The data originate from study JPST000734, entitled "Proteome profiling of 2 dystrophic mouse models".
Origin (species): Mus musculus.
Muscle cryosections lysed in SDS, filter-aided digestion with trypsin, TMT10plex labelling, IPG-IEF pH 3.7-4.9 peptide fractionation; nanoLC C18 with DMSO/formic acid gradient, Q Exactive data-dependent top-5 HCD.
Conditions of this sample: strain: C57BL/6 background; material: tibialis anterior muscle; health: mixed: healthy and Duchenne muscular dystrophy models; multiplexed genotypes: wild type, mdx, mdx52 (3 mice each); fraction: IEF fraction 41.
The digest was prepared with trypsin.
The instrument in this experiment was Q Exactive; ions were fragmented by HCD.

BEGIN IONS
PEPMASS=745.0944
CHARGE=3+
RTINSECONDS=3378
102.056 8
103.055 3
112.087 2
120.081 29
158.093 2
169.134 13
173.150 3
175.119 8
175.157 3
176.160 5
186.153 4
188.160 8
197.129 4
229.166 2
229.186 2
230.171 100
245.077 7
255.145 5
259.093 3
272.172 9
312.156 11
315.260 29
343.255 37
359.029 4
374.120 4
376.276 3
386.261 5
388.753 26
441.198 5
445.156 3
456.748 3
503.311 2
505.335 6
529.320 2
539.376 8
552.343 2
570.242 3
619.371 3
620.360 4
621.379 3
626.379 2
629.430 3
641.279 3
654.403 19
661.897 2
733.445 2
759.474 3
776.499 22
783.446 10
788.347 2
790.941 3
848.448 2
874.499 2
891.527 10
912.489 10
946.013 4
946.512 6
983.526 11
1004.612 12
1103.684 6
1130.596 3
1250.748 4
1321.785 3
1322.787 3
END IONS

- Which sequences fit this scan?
  [+229.1629]-LPVDEEAFVIDFK[+229.1629]PR - near certain, 99%

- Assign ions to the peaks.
  102.06 -> Imm-E, 112.09 -> Imm-R-NH3, 120.08 -> Imm-F, 158.09 -> y1-NH3, 169.13 -> int(PV-CO), 175.12 -> y1, 197.13 -> int(PV), 230.17 -> tag ion, 245.08 -> int(DE), 255.15 -> y2-NH3, 259.09 -> int(EE), 272.17 -> y2, 312.16 -> int(PVD), 315.26 -> a1, 343.26 -> b1, 374.12 -> int(DEE), 388.75 -> y4^2, 441.20 -> int(PVDE), 445.16 -> int(DEEA), 505.34 -> int(FK[+229.1629]), 539.38 -> b3, 552.34 -> y7^2, 570.24 -> int(PVDEE), 620.36 -> int(DFK[+229.1629]), 629.43 -> y3, 641.28 -> int(PVDEEA), 654.40 -> b4, 733.45 -> int(IDFK[+229.1629]), 759.47 -> y4-NH3, 776.50 -> y4, 783.45 -> b5, 874.50 -> y5-NH3, 891.53 -> y5, 912.49 -> b6, 946.01 -> y14^2, 946.51 -> y14^2 isotope, 983.53 -> b7, 1004.61 -> y6, 1103.68 -> y7, 1130.60 -> b8, 1250.75 -> y8, 1321.79 -> y9, 1322.79 -> y9 isotope

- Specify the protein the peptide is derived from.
  Peptidyl-glycine alpha-amidating monooxygenase (Pam, P97467), residues 85 to 99.